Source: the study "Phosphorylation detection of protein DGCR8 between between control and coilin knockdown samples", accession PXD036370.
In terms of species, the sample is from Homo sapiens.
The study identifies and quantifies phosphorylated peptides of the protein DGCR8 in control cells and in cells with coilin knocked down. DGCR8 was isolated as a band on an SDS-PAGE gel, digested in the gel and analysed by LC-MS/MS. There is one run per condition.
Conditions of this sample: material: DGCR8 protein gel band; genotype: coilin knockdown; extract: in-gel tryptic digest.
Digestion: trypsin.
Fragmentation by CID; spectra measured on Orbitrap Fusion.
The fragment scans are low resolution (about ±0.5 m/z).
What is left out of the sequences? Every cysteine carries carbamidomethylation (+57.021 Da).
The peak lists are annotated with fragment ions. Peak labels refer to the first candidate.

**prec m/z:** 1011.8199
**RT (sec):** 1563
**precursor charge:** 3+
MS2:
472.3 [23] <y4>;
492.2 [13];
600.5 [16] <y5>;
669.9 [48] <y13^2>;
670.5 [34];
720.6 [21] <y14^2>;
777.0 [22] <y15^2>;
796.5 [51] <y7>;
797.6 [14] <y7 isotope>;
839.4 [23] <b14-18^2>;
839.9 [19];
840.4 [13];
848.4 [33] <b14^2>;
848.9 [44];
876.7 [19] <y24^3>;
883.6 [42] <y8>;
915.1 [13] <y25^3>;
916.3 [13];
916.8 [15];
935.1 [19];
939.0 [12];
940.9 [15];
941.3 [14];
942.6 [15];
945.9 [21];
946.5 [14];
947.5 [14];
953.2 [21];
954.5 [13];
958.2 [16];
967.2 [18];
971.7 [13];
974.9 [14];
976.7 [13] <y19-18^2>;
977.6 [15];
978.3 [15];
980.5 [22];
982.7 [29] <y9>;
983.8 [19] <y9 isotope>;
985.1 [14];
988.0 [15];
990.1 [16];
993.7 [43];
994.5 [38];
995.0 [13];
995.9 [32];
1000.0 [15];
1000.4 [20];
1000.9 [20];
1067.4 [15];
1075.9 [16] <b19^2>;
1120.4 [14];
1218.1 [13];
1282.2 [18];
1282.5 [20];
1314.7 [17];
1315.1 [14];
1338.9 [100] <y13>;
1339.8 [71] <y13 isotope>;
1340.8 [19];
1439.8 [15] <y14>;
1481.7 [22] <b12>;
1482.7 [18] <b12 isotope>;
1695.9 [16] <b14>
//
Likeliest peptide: M[Dioxidation]KDNEEREQSSDLTPSGDVSPVKPLSR
P(correct): 30%
Alternative assignments: something unlisted (prob. 70%)
Measured neutral mass: 3032.438 Da